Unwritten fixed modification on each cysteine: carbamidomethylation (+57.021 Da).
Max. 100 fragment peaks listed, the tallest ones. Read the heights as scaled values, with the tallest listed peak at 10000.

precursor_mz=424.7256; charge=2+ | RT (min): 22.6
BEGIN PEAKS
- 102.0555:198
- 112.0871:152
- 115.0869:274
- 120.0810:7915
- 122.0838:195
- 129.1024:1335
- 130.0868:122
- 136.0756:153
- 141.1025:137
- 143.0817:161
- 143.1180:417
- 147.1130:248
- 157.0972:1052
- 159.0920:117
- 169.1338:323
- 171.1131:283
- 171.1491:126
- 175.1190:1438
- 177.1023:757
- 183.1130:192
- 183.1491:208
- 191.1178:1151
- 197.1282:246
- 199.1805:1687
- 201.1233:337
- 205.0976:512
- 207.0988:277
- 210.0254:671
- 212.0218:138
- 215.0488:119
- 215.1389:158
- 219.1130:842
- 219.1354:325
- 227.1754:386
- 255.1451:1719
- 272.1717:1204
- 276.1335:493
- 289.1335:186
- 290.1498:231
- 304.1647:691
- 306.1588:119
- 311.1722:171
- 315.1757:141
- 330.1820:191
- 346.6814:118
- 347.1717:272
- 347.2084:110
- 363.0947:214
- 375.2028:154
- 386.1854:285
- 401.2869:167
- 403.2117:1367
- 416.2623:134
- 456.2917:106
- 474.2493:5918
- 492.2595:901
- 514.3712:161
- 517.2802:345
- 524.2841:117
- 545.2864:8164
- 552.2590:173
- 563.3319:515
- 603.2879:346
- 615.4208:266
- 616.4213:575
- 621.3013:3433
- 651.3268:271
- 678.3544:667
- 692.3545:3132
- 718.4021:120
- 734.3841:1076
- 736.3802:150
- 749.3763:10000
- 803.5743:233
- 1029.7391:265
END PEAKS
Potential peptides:
1) VGFAAMPR [0.99]
Mods: none
Chemical formula: C38H61N11O9S
Matched intensity: 73%
Backbone bonds with an ion: 7 of 7
From protein: Uncharacterized protein (ACA1_385620, L8H9C5)
Protein positions: 322-329
Stretches of unproven order: none
Annotation: {"175.1190": "y1", "272.1717": "y2", "403.2117": "y3", "474.2493": "y4", "545.2864": "y5", "692.3545": "y6", "346.6814": "y6++", "749.3763": "y7", "157.0972": "b2", "304.1647": "b3", "375.2028": "b4", "255.1451": "y2-NH3", "386.1854": "y3-NH3", "129.1024": "a2", "347.2084": "a4", "115.0869": "AA-CO internal", "143.0817": "AA internal", "177.1023": "GF-CO internal", "191.1178": "FA-CO internal", "205.0976": "GF internal", "219.1130": "FA internal", "276.1335": "GFA internal", "290.1498": "FAA internal", "347.1717": "GFAA internal", "112.0871": "immonium R-NH3", "120.0810": "immonium F"}

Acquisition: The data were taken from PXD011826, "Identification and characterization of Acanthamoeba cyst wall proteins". The sample is from Acanthamoeba castellanii str. Neff. Experimental condition: strain: Neff; material: purified mature cyst walls. The protein sample was treated with trypsin for digestion.